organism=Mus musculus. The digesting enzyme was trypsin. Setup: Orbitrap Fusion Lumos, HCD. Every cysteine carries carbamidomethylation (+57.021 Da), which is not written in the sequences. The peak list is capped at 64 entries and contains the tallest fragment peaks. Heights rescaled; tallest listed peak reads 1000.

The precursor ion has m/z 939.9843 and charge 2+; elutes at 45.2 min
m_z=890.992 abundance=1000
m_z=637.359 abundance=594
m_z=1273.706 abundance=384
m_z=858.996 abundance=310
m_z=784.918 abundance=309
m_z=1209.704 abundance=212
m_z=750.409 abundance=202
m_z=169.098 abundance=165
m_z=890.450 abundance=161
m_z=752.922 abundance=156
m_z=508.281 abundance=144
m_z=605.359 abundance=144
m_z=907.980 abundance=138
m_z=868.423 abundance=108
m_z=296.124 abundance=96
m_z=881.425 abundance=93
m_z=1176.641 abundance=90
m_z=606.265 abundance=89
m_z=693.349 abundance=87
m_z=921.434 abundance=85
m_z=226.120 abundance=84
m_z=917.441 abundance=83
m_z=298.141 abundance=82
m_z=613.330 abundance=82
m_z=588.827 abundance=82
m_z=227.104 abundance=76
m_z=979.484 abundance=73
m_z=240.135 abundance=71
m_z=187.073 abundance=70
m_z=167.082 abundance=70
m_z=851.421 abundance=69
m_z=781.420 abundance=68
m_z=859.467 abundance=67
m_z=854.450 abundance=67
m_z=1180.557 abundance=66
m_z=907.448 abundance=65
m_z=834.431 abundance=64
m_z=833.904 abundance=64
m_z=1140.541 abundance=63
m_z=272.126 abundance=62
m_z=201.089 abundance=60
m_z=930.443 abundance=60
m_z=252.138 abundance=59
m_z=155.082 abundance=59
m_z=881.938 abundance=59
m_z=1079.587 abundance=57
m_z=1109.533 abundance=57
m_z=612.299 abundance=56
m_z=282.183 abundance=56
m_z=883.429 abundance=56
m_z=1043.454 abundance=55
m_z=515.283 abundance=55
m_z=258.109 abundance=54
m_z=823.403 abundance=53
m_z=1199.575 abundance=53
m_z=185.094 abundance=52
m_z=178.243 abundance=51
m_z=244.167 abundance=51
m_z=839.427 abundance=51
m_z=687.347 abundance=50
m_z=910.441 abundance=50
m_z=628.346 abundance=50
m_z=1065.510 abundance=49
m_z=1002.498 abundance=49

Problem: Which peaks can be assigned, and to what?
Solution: 227.104: int PE | 282.183: b3-H3PO4 | 508.281: b5-H3PO4 | 588.827: y11^2 | 605.359: y12-CH4SO^2 | 606.265: b5 | 628.346: y12-H2O^2 | 637.359: y12^2 | 693.349: y13-NH3^2 | 750.409: y14^2 | 784.918: y15-H3PO4^2 | 823.403: b15^2 | 833.904: y15^2 | 834.431: y16-H3PO4^2 | 854.450: y8 | 883.429: y16^2 | 890.992: parent-H3PO4^2 | 907.980: parent-CH4SO^2 | 1065.510: b10-NH3 | 1079.587: y10 | 1176.641: y11 | 1209.704: y12-CH4SO | 1273.706: y12

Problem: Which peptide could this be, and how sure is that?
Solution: LVS(ph)PEPPPKGFLVM(ox)GSK (very high)